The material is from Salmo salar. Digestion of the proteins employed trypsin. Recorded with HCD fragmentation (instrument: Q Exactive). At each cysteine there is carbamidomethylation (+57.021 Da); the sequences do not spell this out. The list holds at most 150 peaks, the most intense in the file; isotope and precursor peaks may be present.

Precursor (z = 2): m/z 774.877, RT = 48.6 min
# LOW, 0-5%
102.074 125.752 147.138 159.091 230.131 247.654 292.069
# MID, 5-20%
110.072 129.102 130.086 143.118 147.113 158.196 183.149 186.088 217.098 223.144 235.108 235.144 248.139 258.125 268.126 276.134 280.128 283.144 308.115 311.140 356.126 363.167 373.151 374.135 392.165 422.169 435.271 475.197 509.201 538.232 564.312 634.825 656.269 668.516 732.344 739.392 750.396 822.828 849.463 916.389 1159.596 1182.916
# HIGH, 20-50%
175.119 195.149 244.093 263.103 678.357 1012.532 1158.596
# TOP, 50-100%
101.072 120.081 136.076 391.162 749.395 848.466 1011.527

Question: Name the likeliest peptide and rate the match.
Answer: FDQFYVANEFLR 99%

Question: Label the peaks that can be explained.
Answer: 120.08 imm(F), 749.40 y6, 1011.53 y8, 848.47 y7, 391.16 b3, 101.07 imm(Q), 136.08 imm(Y), 1158.60 y9, 263.10 b2, 175.12 y1, 244.09 internal-DQ, 678.36 y5, 1012.53 y8 isotope, 750.40 y6 isotope, 235.11 a2, 849.46 y7 isotope, 435.27 y3, 1159.60 y9 isotope, 248.14 internal-QF-CO, 634.83 y10-H2O++, 276.13 internal-QF, 283.14 internal-FY-CO, 311.14 internal-FY, 538.23 b4, 373.15 b3-H2O, 564.31 y4, 374.14 b3-NH3, 363.17 a3, 392.17 b3 isotope, 186.09 internal-AN, 102.07 imm(Q) isotope

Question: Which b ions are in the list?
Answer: b2, b3 and b4.

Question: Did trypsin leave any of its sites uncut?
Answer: There are none.

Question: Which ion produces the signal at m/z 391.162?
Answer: Peak at m/z 391.162, assigned b3: the first 3 residues (FDQ), charge 1+.